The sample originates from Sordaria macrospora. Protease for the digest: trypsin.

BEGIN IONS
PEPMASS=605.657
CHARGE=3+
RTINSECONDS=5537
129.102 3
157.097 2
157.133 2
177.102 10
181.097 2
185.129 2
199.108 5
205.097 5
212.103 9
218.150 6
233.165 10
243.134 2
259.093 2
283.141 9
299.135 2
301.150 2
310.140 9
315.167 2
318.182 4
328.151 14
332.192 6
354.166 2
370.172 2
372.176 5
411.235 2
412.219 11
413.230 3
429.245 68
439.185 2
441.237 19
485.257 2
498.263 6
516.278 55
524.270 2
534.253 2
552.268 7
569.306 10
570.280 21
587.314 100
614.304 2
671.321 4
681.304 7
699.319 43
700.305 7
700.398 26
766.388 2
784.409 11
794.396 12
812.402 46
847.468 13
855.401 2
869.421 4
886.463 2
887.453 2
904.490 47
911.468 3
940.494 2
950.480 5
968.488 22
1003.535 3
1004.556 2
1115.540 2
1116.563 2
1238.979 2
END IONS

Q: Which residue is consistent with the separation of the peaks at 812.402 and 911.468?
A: Measured gap 99.066 versus residue mass 99.068: a match to valine (V).

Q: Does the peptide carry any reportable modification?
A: Modifications to report: none.

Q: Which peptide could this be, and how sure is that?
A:
1) PTELEELVGFIASPNAK (confidence 99%)

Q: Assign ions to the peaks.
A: y1-18 (129.102) | internal VG (157.097) | internal IA-28 (157.133) | internal GF-28 (177.102) | b2-18 (181.097) | internal IA (185.129) | b2 (199.108) | internal GF (205.097) | internal PN (212.103) | y2 (218.150) | internal EL (243.134) | internal EE (259.093) | internal PNA (283.141) | internal SPN (299.135) | b3-18 (310.140) | y3-17 (315.167) | internal GFI (318.182) | b3 (328.151) | y3 (332.192) | internal ELE-18 (354.166) | internal ASPN (370.172) | internal ELE (372.176) | y4-18 (411.235) | y4-17 (412.219) | y4 (429.245) | b4 (441.237) | internal LEEL (485.257) | y5-18 (498.263) | y5 (516.278) | b5-18 (552.268) | y6-18 (569.306) | b5 (570.280) | y6 (587.314) | a6 (671.321) | b6-18 (681.304) | b6 (699.319) | y7 (700.398) | a7 (784.409) | b7-18 (794.396) | b7 (812.402) | y8 (847.468) | y9-17 (887.453) | y9 (904.490) | b8 (911.468) | a9 (940.494) | b9-18 (950.480) | b9 (968.488)

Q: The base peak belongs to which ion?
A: The identity of the m/z 587.314 peak is y6: the last 6 residues (ASPNAK), charge 1+.